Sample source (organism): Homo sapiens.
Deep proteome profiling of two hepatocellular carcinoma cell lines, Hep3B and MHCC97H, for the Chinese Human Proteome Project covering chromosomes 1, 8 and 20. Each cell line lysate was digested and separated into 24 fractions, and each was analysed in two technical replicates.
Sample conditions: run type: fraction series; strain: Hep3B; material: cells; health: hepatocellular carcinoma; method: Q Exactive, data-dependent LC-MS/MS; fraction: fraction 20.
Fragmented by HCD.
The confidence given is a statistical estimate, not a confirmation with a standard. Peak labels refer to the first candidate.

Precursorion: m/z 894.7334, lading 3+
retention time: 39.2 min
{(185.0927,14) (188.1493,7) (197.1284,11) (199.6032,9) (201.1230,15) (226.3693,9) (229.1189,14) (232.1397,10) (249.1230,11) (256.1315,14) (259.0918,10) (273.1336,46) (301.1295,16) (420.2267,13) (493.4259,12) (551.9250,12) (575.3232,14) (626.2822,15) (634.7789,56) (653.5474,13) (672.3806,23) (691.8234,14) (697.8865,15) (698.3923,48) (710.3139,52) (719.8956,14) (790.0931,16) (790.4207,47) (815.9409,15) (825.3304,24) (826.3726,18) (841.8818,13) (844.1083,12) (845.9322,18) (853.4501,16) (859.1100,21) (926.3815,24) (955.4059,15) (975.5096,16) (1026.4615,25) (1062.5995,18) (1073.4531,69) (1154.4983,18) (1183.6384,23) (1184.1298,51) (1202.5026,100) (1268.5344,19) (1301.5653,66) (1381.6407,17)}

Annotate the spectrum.
232.14  y2
710.31  y6
825.33  y7
926.38  y8
1073.45  y9
1202.50  y10
1301.57  y11
826.37  b7
955.41  b8
1026.46  b9
1154.50  b10
1268.53  b11
634.78  b11++
1381.64  b12
185.09  internal PS
201.12  internal VE-CO
229.12  internal VE
249.12  internal FT
259.09  internal EE

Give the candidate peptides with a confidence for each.
(ac)-ARENPSEEAQNLVEFTDEEGYGR
Confidence: firm

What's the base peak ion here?
m/z: 1202.5026 | Ion: y10 | Description: the last 10 residues (EFTDEEGYGR), charge 1+

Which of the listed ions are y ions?
y2, y6, y7, y8, y9, y10 and y11.

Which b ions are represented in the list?
b7, b8, b9, b10, b11 and b12.

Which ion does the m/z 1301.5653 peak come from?
The ion at m/z 1301.5653 is y11, corresponding to the last 11 residues (VEFTDEEGYGR), charge 1+.